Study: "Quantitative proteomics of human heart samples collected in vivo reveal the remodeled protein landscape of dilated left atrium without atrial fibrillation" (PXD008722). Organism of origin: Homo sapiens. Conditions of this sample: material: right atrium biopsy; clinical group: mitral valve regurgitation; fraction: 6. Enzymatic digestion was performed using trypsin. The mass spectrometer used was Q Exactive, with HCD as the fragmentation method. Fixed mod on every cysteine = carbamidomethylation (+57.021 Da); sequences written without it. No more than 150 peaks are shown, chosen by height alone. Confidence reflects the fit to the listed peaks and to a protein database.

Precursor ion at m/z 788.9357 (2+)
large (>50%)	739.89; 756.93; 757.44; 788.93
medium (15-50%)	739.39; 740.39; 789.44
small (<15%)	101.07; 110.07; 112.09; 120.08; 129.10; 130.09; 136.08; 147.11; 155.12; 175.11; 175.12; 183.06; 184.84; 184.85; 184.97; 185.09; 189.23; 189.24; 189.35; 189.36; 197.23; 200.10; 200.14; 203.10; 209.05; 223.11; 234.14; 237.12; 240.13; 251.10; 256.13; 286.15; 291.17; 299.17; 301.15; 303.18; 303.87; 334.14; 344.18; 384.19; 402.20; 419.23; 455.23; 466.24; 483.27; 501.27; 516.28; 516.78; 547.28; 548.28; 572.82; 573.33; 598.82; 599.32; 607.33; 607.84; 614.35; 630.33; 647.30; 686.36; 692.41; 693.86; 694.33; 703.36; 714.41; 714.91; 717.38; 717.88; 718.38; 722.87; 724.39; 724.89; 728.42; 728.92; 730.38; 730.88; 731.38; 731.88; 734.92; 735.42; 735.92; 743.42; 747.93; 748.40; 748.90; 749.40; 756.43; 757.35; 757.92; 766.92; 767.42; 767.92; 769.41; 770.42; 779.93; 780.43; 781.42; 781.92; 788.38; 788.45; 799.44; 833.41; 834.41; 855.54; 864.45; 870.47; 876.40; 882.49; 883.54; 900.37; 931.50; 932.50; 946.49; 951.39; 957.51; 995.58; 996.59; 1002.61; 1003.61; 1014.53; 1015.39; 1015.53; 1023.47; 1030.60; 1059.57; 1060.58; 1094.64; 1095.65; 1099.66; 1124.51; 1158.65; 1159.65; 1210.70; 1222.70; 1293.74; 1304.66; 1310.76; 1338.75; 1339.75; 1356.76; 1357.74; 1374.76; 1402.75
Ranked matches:
#1 TTAQVLIRFPM(ox)QR	0.90
Mods: oxidation on M11 | Molecular formula: C69H117N21O19S | Precursor mass error: +0.8 ppm | Explained intensity: 58% | Bond coverage: 8 of 12 | Protein match: Aldo-keto reductase family 1 member B1 (AKR1B1, P15121) | Protein's organism: Homo sapiens | Precursor neutral mass: 1575.857 Da | Order not shown by the fragments: A3-Q4, I7-R8, P10-M11
Peak labels: {"175.12": "y1", "303.18": "y2", "694.33": "y5", "1374.76": "y11", "203.10": "b2", "402.20": "b4", "501.27": "b5", "614.35": "b6", "883.54": "b8", "1030.60": "b9", "1402.75": "b12", "286.15": "y2-NH3", "483.27": "y4-CH4SO", "630.33": "y5-CH4SO", "833.41": "y6-NH3", "946.49": "y7-NH3", "1059.57": "y8-NH3", "1158.65": "y9-NH3", "1357.74": "y11-NH3", "185.09": "b2-H2O", "256.13": "b3-H2O", "384.19": "b4-H2O", "1210.70": "b11-CH4SO", "1338.75": "b12-CH4SO", "175.11": "a2", "855.54": "a8", "1002.61": "a9", "756.93": "prec-CH4SO 2+", "779.93": "prec-H2O 2+", "788.93": "prec 2+", "101.07": "Q immonium", "112.09": "R-NH3 immonium", "120.08": "F immonium", "757.44": "prec-CH4SO 2+ isotope", "780.43": "prec-H2O 2+ isotope", "789.44": "prec 2+ isotope", "834.41": "y6-NH3 isotope", "1003.61": "a9 isotope", "1060.58": "y8-NH3 isotope", "1159.65": "y9-NH3 isotope", "1339.75": "b12-CH4SO isotope"}